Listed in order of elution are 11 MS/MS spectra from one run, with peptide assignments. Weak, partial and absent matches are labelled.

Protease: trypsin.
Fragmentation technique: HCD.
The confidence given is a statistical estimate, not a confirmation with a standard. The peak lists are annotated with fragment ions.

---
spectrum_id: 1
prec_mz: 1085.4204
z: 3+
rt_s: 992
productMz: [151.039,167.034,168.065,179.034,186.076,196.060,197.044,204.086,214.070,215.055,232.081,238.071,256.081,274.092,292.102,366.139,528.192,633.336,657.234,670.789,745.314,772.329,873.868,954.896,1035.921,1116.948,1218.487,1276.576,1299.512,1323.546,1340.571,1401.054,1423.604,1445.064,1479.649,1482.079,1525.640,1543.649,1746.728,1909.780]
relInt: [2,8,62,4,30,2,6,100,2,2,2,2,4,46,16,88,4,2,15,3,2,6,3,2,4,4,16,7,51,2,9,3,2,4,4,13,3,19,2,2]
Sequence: no reliable match

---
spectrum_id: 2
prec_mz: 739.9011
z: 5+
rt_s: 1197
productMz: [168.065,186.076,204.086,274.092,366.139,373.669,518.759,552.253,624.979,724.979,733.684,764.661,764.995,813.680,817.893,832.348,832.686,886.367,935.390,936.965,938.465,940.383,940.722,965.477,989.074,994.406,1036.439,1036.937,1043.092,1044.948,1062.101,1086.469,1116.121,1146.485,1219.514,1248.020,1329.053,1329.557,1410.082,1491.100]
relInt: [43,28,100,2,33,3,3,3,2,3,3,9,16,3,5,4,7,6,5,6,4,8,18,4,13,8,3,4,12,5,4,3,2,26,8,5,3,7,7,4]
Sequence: unassigned

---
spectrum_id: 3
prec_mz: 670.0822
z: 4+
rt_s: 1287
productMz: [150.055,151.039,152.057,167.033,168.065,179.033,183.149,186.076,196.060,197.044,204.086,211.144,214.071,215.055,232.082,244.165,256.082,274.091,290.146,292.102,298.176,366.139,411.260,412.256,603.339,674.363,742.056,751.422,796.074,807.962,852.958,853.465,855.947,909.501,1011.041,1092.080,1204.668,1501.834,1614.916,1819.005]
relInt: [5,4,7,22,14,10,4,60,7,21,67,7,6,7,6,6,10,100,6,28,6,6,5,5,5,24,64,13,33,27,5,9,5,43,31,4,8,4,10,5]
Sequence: unidentified

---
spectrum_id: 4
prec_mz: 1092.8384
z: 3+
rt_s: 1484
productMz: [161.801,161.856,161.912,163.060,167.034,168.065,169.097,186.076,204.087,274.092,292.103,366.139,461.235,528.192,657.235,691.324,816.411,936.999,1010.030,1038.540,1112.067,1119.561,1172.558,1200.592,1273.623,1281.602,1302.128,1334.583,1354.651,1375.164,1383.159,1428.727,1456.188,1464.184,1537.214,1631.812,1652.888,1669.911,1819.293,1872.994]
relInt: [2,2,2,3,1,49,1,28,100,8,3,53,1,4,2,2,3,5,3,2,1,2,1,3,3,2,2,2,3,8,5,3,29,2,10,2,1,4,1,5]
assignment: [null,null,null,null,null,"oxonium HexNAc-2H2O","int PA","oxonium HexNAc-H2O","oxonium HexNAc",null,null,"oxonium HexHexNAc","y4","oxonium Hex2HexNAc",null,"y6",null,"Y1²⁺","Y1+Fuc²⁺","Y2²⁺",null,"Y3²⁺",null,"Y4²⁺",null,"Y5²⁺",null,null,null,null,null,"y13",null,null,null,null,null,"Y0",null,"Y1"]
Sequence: KIPAINQTITEANEK, glycosylated (about 1607 Da of glycan, composition uncertain) [probable, 90%]

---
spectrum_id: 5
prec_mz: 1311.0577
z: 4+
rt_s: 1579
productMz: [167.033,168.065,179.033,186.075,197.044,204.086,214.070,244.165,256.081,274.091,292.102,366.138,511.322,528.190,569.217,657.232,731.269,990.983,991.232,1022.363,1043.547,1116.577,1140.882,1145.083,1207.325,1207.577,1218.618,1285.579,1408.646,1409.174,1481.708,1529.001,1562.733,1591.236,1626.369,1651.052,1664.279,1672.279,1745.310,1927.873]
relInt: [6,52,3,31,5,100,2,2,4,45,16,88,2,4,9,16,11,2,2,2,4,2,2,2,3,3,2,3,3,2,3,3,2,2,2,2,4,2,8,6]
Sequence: unidentified

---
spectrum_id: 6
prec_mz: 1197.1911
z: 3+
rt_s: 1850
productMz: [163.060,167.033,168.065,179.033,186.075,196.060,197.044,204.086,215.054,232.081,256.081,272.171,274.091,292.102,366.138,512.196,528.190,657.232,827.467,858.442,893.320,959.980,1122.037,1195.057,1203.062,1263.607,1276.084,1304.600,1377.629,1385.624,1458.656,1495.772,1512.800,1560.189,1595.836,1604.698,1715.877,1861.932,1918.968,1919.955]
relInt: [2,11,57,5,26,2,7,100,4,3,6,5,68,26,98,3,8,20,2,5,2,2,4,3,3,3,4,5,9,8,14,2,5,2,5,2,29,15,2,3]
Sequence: no reliable match

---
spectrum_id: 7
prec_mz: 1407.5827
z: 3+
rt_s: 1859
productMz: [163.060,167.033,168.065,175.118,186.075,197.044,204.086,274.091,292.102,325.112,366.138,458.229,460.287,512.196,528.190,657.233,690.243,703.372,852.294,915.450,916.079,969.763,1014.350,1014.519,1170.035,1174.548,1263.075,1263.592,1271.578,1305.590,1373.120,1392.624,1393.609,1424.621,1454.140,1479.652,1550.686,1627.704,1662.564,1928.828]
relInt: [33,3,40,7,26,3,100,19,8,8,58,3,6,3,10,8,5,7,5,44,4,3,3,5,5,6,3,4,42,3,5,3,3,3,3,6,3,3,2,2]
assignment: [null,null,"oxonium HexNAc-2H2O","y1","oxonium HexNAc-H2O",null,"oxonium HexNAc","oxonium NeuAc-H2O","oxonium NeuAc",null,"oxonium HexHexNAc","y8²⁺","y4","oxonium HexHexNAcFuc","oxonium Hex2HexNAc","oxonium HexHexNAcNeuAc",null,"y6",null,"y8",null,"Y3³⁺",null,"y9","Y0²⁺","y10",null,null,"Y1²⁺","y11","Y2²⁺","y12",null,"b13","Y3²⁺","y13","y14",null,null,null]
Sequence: GLTFQQNASSMC[Carbamidomethyl]VPDQDTAIR plus an N-glycan near 1882 Da; its composition is open [probable, 90%]

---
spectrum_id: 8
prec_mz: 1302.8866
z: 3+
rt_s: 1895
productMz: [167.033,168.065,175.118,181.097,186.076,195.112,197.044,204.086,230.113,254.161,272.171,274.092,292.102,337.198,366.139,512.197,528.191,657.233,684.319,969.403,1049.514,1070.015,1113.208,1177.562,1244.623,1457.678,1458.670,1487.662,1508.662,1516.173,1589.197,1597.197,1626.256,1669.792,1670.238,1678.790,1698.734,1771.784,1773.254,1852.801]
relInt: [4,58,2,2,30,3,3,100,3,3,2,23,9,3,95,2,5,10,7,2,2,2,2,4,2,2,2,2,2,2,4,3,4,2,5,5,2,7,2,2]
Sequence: no reliable match

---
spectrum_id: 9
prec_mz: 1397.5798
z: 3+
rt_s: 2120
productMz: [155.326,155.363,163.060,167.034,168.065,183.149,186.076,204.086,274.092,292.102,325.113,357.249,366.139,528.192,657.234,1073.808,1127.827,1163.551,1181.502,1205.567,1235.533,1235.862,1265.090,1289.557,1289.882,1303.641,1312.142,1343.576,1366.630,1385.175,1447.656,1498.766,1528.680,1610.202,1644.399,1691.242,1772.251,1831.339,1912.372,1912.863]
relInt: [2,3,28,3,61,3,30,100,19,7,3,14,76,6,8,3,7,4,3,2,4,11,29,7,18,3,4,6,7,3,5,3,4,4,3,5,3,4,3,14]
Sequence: none found

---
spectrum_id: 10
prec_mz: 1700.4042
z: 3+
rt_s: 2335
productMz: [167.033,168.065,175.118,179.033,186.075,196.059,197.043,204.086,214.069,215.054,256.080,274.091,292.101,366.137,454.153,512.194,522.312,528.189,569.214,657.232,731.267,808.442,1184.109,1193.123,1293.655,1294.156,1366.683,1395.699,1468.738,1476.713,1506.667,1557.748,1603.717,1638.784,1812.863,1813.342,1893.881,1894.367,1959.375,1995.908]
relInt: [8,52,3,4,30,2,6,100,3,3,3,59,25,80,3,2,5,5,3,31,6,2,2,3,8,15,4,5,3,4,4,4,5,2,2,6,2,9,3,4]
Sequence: no reliable match

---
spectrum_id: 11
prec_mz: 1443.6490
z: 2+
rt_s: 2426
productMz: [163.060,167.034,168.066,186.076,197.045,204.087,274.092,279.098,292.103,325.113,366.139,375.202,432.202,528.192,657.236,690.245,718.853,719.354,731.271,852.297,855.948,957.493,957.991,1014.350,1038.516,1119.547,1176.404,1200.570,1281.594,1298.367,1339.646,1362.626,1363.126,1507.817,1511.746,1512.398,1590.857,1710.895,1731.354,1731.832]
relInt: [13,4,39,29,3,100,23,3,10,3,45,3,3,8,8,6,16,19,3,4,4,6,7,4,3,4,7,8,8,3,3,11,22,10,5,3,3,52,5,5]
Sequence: none found